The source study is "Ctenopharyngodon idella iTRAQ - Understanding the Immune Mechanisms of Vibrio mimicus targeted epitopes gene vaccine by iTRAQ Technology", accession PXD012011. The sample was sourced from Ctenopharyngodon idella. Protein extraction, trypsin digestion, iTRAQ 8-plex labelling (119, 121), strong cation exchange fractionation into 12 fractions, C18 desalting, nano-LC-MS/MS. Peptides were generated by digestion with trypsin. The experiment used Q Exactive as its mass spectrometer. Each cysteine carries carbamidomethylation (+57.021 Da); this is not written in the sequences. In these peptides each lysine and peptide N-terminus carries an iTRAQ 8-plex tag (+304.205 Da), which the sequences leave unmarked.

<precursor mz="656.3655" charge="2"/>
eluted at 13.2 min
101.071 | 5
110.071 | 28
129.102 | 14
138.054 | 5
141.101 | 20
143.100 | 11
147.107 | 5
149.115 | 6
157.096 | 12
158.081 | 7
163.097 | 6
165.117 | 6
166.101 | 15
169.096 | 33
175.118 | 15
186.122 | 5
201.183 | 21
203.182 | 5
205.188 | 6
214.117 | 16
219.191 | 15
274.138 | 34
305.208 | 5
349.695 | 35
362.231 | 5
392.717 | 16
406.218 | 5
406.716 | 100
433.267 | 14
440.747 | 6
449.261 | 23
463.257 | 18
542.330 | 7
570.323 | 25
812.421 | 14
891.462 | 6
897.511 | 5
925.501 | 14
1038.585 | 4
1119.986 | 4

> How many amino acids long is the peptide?
Its length is 10 residues.

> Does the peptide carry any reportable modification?
No, there is none to report.

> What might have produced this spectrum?
GAHQNIIPAS
Est. probability: 0.98

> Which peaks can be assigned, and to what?
b5²⁺: 406.716
y3: 274.138
int PA: 169.096
imm. H: 110.071
b3: 570.323
int PA-CO: 141.101
b6²⁺: 463.257
b6: 925.501
b5: 812.421
b2: 433.267
a3: 542.330
imm. Q: 101.071
b1: 362.231
cleaved tag: 305.208
a6: 897.511
b7: 1038.585

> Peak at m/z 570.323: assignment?
m/z 570.323 represents b3, namely the first 3 residues (GAH), charge 1+.